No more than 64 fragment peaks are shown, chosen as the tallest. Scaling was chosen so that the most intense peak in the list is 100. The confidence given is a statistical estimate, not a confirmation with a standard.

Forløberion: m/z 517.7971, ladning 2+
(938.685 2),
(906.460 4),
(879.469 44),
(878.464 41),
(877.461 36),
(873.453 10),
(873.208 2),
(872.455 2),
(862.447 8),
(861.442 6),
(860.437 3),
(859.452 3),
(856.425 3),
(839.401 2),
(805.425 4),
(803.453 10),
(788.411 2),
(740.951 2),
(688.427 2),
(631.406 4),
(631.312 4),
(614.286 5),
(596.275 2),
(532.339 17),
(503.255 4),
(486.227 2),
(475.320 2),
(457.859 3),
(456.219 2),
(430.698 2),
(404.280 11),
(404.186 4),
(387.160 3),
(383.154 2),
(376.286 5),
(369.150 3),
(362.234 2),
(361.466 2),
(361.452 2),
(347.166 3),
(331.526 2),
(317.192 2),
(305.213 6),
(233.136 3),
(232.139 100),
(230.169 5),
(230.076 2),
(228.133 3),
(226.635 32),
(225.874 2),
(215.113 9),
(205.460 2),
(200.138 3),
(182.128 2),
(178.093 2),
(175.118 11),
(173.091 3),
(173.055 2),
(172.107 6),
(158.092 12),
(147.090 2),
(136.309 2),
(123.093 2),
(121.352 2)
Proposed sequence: [+304.2071]-VQVGDGR
Certainty: firm, 99%
Mods: a TMTpro tag on the N-terminus | Molecular formula: C37[13C]7H76N12[15N]2O14 | Precursor mass error: -4.3 ppm | Matched intensity: 46% | Cleavages seen: 6 of 6 | Organism: Mus musculus | Order not shown by the fragments: none
Peak labels:
y(1)-17	158.09
internal-GD	173.06
y(1)	175.12
internal-QV-28	200.14
y(2)-17	215.11
internal-QV	228.13
internal-GDG	230.08
y(2)	232.14
whole tag	305.21
y(3)	347.17
a(1)	376.29
y(4)-17	387.16
y(4)	404.19
b(1)	404.28
y(5)-17	486.23
y(5)	503.26
b(2)	532.34
y(6)-17	614.29
y(6)	631.31
b(3)	631.41
b(4)	688.43
b(5)	803.45

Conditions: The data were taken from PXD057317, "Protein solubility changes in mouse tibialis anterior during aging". The sample originates from Mus musculus. Sample details: material: tibialis anterior muscle; fraction: 54. Protein cleavage by trypsin. Recorded with HCD fragmentation (instrument: Orbitrap Exploris 480).